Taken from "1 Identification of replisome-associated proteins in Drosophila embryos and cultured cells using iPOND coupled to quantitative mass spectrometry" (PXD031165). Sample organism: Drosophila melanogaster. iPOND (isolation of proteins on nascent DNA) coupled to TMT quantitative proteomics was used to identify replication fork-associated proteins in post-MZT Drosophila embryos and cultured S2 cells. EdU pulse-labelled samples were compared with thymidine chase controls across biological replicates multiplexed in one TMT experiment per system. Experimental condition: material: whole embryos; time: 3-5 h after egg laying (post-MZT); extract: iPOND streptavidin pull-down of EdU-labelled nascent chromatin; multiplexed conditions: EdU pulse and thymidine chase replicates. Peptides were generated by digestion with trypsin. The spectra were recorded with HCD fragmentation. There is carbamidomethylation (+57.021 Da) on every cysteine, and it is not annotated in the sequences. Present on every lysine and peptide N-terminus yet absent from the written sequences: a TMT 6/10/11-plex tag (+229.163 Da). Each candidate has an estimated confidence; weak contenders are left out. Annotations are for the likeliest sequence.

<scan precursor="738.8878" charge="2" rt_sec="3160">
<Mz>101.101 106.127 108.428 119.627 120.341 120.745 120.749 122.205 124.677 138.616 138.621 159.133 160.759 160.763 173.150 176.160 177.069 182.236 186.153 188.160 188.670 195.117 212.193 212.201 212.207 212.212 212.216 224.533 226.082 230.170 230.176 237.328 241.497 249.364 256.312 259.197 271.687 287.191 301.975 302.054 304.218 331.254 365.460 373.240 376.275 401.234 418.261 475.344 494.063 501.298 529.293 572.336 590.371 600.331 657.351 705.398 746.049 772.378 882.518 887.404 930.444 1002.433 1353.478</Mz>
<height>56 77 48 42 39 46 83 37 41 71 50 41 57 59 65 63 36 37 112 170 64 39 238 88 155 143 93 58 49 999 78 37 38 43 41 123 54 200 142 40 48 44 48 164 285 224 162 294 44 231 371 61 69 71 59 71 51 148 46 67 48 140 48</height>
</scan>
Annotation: whole tag 230.17 | a1 259.20 | b1 287.19 | a2 373.24 | y1 376.28 | b2 401.23 | y2 475.34 | a3 501.30 | b3 529.29 | a4 572.34 | y3 590.37 | b4 600.33 | b5 657.35 | y4 705.40 | b6 772.38 | b7 887.40 | b8 1002.43
Peptide: GNQAGDDDVK
Conf.: 99%
Other candidates: n/a
Chemical formula: C55[13C]8H103N15[15N]2O23; Backbone bonds with an ion: 9 of 9; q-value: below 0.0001